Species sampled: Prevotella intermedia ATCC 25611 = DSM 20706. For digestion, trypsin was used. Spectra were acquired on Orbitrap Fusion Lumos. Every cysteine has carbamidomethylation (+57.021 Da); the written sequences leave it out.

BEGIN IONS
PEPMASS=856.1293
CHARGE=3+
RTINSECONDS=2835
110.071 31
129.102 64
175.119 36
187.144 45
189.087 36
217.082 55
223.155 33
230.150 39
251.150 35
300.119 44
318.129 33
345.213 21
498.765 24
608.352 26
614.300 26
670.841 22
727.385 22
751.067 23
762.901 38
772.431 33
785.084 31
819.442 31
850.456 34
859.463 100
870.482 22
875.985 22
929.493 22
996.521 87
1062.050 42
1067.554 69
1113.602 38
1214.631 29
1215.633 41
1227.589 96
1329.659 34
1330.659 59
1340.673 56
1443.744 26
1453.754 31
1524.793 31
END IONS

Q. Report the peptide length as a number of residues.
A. Residue count: 22.

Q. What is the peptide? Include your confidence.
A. LTTKENELLALLCAHSNEILQR - very high

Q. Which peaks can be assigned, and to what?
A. 110.071 imm H | 175.119 y1+ | 187.144 a2+ | 230.150 int(TK) | 498.765 y8++ | 614.300 y10++ | 670.841 y11++ | 727.385 y12++ | 751.067 y19+++ | 762.901 y13++ | 772.431 y6+ | 819.442 y14++ | 850.456 prec-NH3+++ | 859.463 y7+ | 875.985 y15++ | 929.493 b8+ | 996.521 y8+ | 1062.050 y18++ | 1067.554 y9+ | 1227.589 y10+ | 1340.673 y11+ | 1453.754 y12+ | 1524.793 y13+